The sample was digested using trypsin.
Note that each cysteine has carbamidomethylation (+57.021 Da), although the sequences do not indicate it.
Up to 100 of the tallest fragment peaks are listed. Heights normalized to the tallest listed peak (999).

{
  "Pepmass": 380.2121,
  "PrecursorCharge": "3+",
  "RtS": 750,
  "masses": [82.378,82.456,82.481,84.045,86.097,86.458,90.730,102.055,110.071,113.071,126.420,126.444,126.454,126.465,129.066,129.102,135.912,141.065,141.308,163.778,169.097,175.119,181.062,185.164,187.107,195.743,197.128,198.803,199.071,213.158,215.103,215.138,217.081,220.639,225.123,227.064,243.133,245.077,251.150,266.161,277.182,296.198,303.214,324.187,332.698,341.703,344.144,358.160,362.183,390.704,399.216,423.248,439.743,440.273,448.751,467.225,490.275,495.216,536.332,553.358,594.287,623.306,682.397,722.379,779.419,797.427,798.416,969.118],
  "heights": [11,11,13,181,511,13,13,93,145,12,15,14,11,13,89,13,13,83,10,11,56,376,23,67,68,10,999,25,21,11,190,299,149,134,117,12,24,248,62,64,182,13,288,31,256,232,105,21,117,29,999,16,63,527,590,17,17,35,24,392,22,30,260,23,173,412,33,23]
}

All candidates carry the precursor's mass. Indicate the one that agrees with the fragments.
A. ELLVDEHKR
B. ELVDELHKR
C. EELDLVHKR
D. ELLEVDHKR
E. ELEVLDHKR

Best fit: B
A count of matched b and y ions gives 6 for A, 12 for B, 4 for C, 6 for D and 6 for E.

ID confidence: 0.99
Fragment assignments: imm(E-H2O) (84.045) | imm(L/I) (86.097) | a1 (102.055) | imm(H) (110.071) | y1 (175.119) | internal-LV-CO (185.164) | internal-VD-CO (187.107) | internal-LV (213.158) | internal-VD (215.103) | a2 (215.138) | internal-DE-CO (217.081) | y3++ (220.639) | b2-H2O (225.123) | b2 (243.133) | internal-DE (245.077) | internal-LH (251.150) | internal-HK (266.161) | y4++ (277.182) | y2 (303.214) | y5-H2O++ (332.698) | y5++ (341.703) | internal-VDE (344.144) | internal-DEL (358.160) | y6-NH3++ (390.704) | y6++ (399.216) | y3-NH3 (423.248) | y7-H2O++ (439.743) | y3 (440.273) | y7++ (448.751) | internal-DELH (495.216) | y4-NH3 (536.332) | y4 (553.358) | y5 (682.397) | y6-H2O (779.419) | y6 (797.427)